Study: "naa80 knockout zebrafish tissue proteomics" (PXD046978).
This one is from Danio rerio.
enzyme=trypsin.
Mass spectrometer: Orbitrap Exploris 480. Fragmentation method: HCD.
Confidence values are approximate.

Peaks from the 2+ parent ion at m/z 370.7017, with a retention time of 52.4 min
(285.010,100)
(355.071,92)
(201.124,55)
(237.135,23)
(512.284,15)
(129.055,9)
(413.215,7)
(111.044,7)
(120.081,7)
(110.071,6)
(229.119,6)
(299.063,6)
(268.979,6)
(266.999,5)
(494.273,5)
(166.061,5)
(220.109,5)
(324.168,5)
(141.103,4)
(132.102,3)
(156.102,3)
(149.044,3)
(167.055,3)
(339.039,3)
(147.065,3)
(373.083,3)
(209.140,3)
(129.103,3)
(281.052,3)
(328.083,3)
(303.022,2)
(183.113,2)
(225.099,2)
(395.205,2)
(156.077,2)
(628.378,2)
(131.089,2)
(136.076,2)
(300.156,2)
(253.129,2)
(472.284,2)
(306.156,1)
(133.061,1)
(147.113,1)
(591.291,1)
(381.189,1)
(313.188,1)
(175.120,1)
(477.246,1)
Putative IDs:
1. DIVHSGL (75%)
2. other (25%)
Measured neutral mass: 739.389 Da
Identified fragments:
(285.010,100) = ?
(355.071,92) = ?
(201.124,55) = a2
(237.135,23) = ?
(512.284,15) = y5
(129.055,9) = ?
(413.215,7) = y4
(111.044,7) = ?
(120.081,7) = ?
(110.071,6) = immonium H
(229.119,6) = b2
(299.063,6) = ?
(268.979,6) = ?
(266.999,5) = ?
(494.273,5) = y5-H2O
(166.061,5) = ?
(220.109,5) = ?
(324.168,5) = int VHS
(141.103,4) = ?
(132.102,3) = y1
(156.102,3) = ?
(149.044,3) = ?
(167.055,3) = ?
(339.039,3) = ?
(147.065,3) = ?
(373.083,3) = ?
(209.140,3) = ?
(129.103,3) = ?
(281.052,3) = ?
(328.083,3) = ?
(303.022,2) = ?
(183.113,2) = ?
(225.099,2) = ?
(395.205,2) = y4-H2O
(156.077,2) = ?
(628.378,2) = ?
(131.089,2) = ?
(136.076,2) = ?
(300.156,2) = ?
(253.129,2) = ?
(472.284,2) = ?
(306.156,1) = int VHS-H2O
(133.061,1) = ?
(147.113,1) = ?
(591.291,1) = b6-H2O
(381.189,1) = int VHSG
(313.188,1) = y6 2+
(175.120,1) = ?
(477.246,1) = ?